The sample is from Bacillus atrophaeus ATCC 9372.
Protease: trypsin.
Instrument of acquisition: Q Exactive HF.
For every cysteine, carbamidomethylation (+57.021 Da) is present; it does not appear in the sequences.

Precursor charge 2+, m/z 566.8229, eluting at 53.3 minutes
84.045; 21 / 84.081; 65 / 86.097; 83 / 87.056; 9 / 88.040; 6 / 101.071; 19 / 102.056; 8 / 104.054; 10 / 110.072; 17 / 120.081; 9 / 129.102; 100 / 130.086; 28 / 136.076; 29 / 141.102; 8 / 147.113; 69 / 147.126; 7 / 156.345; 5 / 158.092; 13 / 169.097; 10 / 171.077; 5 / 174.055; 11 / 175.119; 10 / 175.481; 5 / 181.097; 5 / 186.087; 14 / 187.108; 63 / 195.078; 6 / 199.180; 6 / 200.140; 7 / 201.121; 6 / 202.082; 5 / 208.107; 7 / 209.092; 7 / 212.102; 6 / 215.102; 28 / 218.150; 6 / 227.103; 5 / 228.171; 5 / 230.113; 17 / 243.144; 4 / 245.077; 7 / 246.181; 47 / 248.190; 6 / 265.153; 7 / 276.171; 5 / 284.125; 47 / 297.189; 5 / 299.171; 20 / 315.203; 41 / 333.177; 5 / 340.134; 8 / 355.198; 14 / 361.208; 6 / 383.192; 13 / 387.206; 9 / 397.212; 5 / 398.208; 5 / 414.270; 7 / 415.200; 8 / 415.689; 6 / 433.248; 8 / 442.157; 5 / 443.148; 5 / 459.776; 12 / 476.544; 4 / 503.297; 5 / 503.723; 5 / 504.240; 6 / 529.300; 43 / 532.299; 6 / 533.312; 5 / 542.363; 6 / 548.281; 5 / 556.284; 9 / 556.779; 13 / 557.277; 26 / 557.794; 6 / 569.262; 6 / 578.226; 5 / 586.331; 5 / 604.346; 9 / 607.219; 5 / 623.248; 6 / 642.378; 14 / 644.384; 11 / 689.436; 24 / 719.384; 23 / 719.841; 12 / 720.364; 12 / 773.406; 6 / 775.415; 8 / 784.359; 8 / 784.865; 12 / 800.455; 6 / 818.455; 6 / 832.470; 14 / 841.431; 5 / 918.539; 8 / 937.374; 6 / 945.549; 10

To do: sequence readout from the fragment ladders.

The uncharged mass of the precursor at m/z 566.8229 (2+) is 1131.631 Da.

y series, reading in from the C-terminus, initial value water plus a proton (19.018):
y1 147.113: +128.095 = K
y2 218.150: +71.037 = A
y3 315.203: +97.053 = P
y4 414.270: +99.067 = V
y5 542.363: +128.093 = K
y6 689.436: +147.073 = F
y8 918.539: +229.103 = a mass that would fit Q + T
Beyond the last y ion, up to the whole peptide (MH+): 214.10 = a mass that would fit D + V

b series, read from the N-terminus, beginning at a proton (1.007):
b2 215.102: +214.095 = a mass that would fit D + V
b? 719.384: +504.282 = an unassigned stretch
b? 818.455: +99.071 = V
Last b -> MH+ - H2O (whole peptide): 296.17 = an unassigned stretch

These singly charged ions give only part of the sequence: [214.095][229.103]FKVPAK.

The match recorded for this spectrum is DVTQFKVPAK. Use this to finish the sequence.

DV accounts for the 214.095 gap (calc. 214.095).
TQ accounts for the 229.103 gap (calc. 229.106).
Its calculated mass is 1131.629 Da, and the precursor gives 1131.631.

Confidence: secure
Marked peaks: 84.045: imm Q-NH3, 84.081: imm K-NH3, 88.040: a1+, 101.071: imm Q, 120.081: imm F, 129.102: y1-H2O+, 130.086: y1-NH3+, 147.113: y1+, 187.108: a2+, 200.140: y2-H2O+, 201.121: y2-NH3+, 215.102: b2+, 218.150: y2+, 315.203: y3+, 414.270: y4+, 459.776: y8++, 503.297: internal QFKV, 542.363: y5+, 689.436: y6+, 719.384: b6+, 800.455: y7-NH3+, 818.455: b7+, 918.539: y8+